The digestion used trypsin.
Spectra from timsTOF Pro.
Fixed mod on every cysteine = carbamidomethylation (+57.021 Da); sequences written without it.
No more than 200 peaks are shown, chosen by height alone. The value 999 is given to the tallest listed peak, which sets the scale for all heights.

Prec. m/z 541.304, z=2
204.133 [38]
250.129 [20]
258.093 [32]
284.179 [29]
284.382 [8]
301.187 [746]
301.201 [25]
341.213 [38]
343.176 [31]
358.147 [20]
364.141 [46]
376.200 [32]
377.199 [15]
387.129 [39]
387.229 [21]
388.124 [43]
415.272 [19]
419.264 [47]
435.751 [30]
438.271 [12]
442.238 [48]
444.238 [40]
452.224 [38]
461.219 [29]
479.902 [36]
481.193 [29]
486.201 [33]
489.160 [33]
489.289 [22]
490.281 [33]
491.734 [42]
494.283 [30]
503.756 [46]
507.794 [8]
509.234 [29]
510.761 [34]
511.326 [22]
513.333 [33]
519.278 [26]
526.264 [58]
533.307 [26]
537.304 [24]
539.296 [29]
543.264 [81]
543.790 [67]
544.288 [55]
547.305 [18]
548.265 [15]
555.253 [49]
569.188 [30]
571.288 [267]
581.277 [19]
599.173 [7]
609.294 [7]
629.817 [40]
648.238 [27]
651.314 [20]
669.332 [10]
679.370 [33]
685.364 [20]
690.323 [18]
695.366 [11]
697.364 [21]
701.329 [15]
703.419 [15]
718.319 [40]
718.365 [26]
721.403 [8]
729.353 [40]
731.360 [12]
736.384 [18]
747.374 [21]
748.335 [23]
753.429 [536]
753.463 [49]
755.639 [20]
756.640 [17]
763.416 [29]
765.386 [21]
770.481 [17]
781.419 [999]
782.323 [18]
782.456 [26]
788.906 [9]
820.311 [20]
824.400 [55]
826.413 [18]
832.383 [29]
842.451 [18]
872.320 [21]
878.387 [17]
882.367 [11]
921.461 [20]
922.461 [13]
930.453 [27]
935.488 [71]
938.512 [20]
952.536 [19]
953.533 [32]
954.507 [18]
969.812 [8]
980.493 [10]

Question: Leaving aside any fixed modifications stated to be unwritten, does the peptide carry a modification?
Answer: No reportable modification.

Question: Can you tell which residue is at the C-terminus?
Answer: Lysine, written K.

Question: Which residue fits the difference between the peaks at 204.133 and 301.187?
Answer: They sit 97.054 apart, and that matches proline (P) (residue mass 97.053).

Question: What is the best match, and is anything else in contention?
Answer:
1. RGEVEPIPGK [firm, 99%]

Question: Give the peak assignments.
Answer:
* 204.133 = y2
* 301.187 = y3
* 343.176 = b3
* 442.238 = b4
* 511.326 = y5
* 571.288 = b5
* 651.314 = b6-NH3
* 753.429 = a7
* 763.416 = b7-H2O
* 781.419 = b7
* 935.488 = b9